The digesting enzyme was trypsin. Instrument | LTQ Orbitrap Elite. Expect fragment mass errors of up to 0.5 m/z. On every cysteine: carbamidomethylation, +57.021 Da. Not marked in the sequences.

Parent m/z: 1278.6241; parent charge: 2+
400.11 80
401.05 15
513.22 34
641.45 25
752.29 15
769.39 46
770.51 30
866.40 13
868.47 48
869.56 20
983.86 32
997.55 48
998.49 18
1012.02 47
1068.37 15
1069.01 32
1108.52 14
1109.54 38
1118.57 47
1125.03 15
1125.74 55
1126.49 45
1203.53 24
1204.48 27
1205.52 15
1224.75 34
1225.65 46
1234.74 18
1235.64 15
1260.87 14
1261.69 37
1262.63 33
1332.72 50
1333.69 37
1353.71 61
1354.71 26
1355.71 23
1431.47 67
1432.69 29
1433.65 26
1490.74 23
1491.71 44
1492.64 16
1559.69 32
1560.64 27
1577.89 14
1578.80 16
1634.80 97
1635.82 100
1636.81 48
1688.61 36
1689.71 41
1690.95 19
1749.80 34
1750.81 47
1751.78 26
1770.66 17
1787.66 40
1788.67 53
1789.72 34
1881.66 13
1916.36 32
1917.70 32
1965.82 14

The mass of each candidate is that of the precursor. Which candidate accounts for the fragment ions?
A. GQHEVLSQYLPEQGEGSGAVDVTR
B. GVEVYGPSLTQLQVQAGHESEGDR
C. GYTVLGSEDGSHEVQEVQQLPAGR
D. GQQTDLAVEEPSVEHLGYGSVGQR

(C)
Matched fragment ions of the b and y series: 0 for A, 1 for B, 24 for C and 1 for D.

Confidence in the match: very high, 99%
Matched peaks: y4+ (400.11); y4+ isotope (401.05); y5+ (513.22); y6+ (641.45); y7-NH3+ (752.29); y7+ (769.39); y7+ isotope (770.51); y16-H2O++ (866.40); y8+ (868.47); y8+ isotope (869.56); y18++ (983.86); y9+ (997.55); y9+ isotope (998.49); y19++ (1012.02); y20++ (1069.01); y10-NH3+ (1108.52); y10+ (1125.74); b12+ (1203.53); y11+ (1224.75); b13+ (1332.72); b13+ isotope (1333.69); y12+ (1353.71); y12+ isotope (1354.71); b14+ (1431.47); y13+ (1490.74); b15+ (1559.69); b15+ isotope (1560.64); y14+ (1577.89); y14+ isotope (1578.80); y15+ (1634.80); y15+ isotope (1635.82); b16+ (1688.61); b16+ isotope (1689.71); y16+ (1749.80); b17-NH3+ (1770.66); b17+ (1787.66); b17+ isotope (1788.67); y18+ (1965.82)